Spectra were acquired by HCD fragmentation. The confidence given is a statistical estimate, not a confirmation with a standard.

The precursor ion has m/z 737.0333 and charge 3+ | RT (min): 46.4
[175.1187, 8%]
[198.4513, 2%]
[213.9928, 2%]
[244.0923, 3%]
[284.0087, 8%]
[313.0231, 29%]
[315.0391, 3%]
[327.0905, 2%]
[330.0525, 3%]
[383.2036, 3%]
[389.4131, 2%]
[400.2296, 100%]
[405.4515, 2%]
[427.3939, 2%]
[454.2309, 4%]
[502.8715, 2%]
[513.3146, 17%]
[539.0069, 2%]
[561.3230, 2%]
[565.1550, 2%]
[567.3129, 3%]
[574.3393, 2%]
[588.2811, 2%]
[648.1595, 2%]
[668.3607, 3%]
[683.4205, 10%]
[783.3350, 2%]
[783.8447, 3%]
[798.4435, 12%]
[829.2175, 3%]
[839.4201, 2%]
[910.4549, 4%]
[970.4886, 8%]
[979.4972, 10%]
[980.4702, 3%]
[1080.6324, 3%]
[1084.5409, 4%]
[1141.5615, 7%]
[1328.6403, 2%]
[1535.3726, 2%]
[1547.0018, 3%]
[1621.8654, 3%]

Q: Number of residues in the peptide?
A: It has 22 residues.

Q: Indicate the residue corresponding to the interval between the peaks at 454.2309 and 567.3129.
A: Here the gap is 113.0820, a match for leucine or isoleucine (L/I) with its residue mass of 113.0841.

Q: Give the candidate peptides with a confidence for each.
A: LPENLTNGASAGNGDDGLIPQR (99%)

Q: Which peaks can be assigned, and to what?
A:
  175.1187 y1
  244.0923 int. EN
  383.2036 y3-17
  400.2296 y3
  454.2309 b4
  513.3146 y4
  567.3129 b5
  668.3607 b6
  683.4205 y6
  798.4435 y7
  839.4201 b8
  910.4549 b9
  970.4886 y9
  979.4972 b10-18
  980.4702 b10-17
  1084.5409 y10
  1141.5615 y11

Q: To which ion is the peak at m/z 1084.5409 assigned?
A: mz=1084.5409; ion=y10; description=the last 10 residues (NGDDGLIPQR), charge 1+

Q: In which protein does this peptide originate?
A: POTE ankyrin domain family member B2 (POTEB2, H3BUK9), residues 392 to 413; number of other genes with the same peptide: 4.